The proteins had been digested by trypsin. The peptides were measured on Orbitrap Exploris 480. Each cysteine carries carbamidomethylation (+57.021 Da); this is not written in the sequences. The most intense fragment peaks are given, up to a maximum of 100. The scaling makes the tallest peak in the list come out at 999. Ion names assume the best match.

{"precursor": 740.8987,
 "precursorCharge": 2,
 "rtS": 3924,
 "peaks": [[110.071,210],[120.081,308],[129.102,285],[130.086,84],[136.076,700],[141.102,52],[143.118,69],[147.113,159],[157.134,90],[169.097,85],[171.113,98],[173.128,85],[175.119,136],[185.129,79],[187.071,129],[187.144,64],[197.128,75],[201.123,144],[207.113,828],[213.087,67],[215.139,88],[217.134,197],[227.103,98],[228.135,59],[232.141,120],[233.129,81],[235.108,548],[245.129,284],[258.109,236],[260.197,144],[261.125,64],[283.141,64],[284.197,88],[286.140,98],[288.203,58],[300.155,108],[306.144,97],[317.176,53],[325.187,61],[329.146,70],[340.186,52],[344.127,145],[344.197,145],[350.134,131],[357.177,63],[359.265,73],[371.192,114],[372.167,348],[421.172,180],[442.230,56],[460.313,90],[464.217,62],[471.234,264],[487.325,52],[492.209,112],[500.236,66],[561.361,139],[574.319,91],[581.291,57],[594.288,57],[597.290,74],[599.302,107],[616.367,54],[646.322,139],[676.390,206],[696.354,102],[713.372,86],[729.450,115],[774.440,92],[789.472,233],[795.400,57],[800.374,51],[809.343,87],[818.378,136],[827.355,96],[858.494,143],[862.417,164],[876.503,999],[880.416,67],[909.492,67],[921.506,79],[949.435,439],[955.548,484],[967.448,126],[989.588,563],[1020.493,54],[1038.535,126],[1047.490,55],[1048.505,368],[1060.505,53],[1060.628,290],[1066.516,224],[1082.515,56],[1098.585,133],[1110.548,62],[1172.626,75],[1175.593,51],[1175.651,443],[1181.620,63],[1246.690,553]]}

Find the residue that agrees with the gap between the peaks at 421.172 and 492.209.
They sit 71.037 apart, and that matches alanine (A) (residue mass 71.037).

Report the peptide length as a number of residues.
Residue count: 14.

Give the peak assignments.
y1 (147.113), y2 (260.197), y3 (359.265), y4 (460.313), y5 (561.361), y6 (676.390), y7 (789.472), y8 (876.503), y9 (989.588), y10 (1060.628), y11 (1175.651), y12 (1246.690), b2 (235.108), b3 (306.144), b4 (421.172), b5 (492.209), y1-H2O (129.102), y1-NH3 (130.086), y8-H2O (858.494), a2 (207.113), a5 (464.217), AL-CO internal (157.134), LS-CO internal (173.128), AL internal (185.129), AD internal (187.071), LS internal (201.123), ADA internal (258.109), DAL internal (300.155), YAD internal (350.134), ADAL internal (371.192), immonium Y (136.076)

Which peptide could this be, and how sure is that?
{"AYADALSLDTTVLK": "near certain, 99%"}

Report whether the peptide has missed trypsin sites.
None were missed.